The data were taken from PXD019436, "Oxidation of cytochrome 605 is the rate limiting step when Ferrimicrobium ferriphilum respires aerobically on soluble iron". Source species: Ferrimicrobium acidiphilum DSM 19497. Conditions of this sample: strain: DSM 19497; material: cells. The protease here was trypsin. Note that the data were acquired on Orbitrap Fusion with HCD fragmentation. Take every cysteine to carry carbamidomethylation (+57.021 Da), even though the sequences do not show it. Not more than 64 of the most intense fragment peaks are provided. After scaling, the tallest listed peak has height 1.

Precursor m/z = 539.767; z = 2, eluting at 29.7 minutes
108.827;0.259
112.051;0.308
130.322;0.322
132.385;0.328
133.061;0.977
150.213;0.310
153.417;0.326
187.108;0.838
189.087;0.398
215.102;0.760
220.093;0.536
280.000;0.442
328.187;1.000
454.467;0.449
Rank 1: DVILETSTSN
Match probability: 0.75
Precursor neutral mass: 1077.519 Da
Explained peaks:
  133.061 y1
  187.108 a2
  189.087 TS internal
  215.102 b2
  220.093 y2
  328.187 b3